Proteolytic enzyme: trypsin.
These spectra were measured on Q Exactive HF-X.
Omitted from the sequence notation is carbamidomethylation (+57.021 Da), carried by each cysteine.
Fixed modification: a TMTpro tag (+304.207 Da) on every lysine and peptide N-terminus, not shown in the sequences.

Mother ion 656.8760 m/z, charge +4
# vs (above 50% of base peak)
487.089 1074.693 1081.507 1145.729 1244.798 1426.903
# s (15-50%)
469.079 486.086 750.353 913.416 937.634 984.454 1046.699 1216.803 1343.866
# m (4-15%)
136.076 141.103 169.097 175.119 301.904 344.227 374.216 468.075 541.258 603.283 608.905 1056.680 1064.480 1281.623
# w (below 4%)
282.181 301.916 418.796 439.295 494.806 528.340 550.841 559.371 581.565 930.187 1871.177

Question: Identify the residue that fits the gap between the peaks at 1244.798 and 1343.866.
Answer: Measured gap 99.068 versus residue mass 99.068: a match to valine (V).

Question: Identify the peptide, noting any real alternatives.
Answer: KVTHAVVTVPAYFNDAQR
Chance of being right: 99%

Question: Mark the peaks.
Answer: 136.076 imm Y, 141.103 internal-PA-CO, 169.097 internal-PA, 175.119 y1, 374.216 y3, 418.796 b2^2+, 541.258 y9^2+, 603.283 y5, 750.353 y6, 913.416 y7, 937.634 b3, 984.454 y8, 1046.699 a4, 1056.680 b4-H2O, 1064.480 y9-NH3, 1074.693 b4, 1081.507 y9, 1145.729 b5, 1216.803 a6, 1244.798 b6, 1281.623 y11, 1343.866 b7, 1426.903 b8-H2O

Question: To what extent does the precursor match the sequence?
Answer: Since the calculated m/z is 656.8756, the error works out to +0.7 ppm.

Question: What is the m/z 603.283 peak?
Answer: m/z 603.283 corresponds to y5, i.e. the last 5 residues (NDAQR), charge 1+.

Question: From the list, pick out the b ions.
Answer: b2, b3, b4, b5, b6 and b7.